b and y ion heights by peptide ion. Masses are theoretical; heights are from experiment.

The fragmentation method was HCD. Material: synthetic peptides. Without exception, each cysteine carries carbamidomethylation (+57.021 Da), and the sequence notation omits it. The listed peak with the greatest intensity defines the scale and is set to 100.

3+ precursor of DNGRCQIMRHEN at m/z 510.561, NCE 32
650.804  100 y10^2
133.061  89 y1
634.790  71 b10^2
686.304  55 y5
699.312  43 b11^2
566.261  41 b9^2
707.825  26 y11^2
555.263  25 y4
731.289  24 b6
230.077  22 b2
799.388  20 y6
302.119  12 b5^2
844.373  10 b7
400.198  9 y6^2
366.148  8 b6^2
262.103  7 y2
399.162  6 y3
422.690  5 b7^2
343.656  5 y5^2

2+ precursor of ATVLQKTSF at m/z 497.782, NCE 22
723.404  100 y6
610.320  74 y5
822.472  57 y7
411.740  47 y7^2
173.092  38 b2
166.086  27 y1
482.261  25 y4
829.478  21 b8
385.245  19 b4
253.118  18 y2
272.160  18 b3
742.446  15 b7
462.263  12 y8^2
513.303  7 b5
362.205  7 y6^2
641.398  3 b6
354.166  3 y3
923.520  2 y8
415.243  2 b8^2
371.727  1 b7^2
321.203  1 b6^2

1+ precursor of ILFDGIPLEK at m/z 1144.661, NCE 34
486.292  100 y4
276.155  13 y2
546.292  11 b5
656.398  9 y6
227.175  6 b2
389.239  4 y3
659.376  4 b6
599.376  3 y5
918.493  3 y8
771.425  2 y7
147.113  1 y1

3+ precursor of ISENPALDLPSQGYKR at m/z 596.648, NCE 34
835.442  100 y7
672.867  40 y12^2
1063.553  29 y9
948.526  25 y8
418.225  24 y7^2
201.123  17 b2
1176.637  16 y10
738.389  14 y6
474.767  11 y8^2
175.119  11 y1
523.299  11 y4
588.822  10 y10^2
624.341  8 y11^2
651.357  7 y5
729.889  6 y13^2
837.926  6 y15^2
532.280  6 y9^2
1247.674  6 y11
1344.727  5 y12
444.209  5 b4
612.299  4 b6
840.410  4 b8
794.410  3 y14^2
466.277  2 y3
303.214  2 y2
326.182  2 y5^2
330.166  2 b3
369.698  1 y6^2
541.262  1 b5
262.153  1 y4^2
725.383  1 b7
953.494  1 b9

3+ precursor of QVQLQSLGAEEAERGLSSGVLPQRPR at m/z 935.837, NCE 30
1005.030  100 y19^2
1105.088  99 y21^2
1169.117  79 y22^2
1289.688  71 y24^2
356.193  66 b3
1225.659  62 y23^2
228.134  47 b2
854.473  41 b8
1061.572  40 y20^2
711.918  24 y13^2
469.277  22 b4
876.479  22 y16^2
811.958  19 y15^2
327.196  17 y5^2
653.384  16 y5
976.519  15 y18^2
941.000  11 y17^2
272.172  11 y2
597.336  9 b5
925.510  7 b9
383.738  6 y6^2
633.867  6 y12^2
1267.670  6 b24^2
548.815  6 y10^2
175.119  6 y1
766.468  6 y6
684.367  4 b6
605.357  3 y11^2

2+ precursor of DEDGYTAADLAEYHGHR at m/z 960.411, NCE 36
982.485  100 y8
1239.587  95 y11
1340.634  87 y12
1168.549  81 y10
669.322  76 y5
1097.512  67 y9
869.401  66 y7
798.364  50 y6
245.077  47 b2
175.119  45 y1
369.199  42 y3
506.258  30 y4
417.125  24 b4
360.104  23 b3

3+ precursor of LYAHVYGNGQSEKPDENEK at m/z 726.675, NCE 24
797.853  100 y14^2
847.387  63 y15^2
951.435  45 y17^2
731.321  42 y6
584.319  37 b5
716.321  35 y13^2
951.935  33 b17^2
915.916  29 y16^2
485.251  27 b4
830.392  23 b15^2
277.155  21 b2
1016.456  19 b18^2
519.241  17 y4
1319.601  12 b12
147.113  11 y1
430.211  9 y7^2
747.382  9 b6
1075.490  8 y9
724.352  7 b13^2
538.249  7 y9^2
859.416  6 y7
894.913  5 b16^2
348.192  5 b3
1103.527  5 b10
602.278  4 y10^2
390.198  4 y3
630.789  4 y11^2
276.155  3 y2
1190.559  3 b11
552.267  3 b10^2

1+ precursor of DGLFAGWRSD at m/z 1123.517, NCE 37
1008.490  100 y9
286.140  71 b3
990.479  13 b9
377.178  10 y3
433.208  10 b4
620.279  9 y5
903.447  8 b8
691.316  7 y6
563.257  6 y4

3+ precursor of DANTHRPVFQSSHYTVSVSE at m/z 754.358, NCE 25
235.092  100 y2
920.940  38 b16^2
964.456  37 b17^2
148.060  36 y1
820.882  18 b14^2
1057.506  18 b19^2
1013.990  17 b18^2
739.350  17 b13^2
871.406  17 b15^2
670.821  5 b12^2
891.443  5 b8
627.305  5 b11^2
187.071  5 b2
421.193  5 y4
621.309  4 y6
334.161  4 y3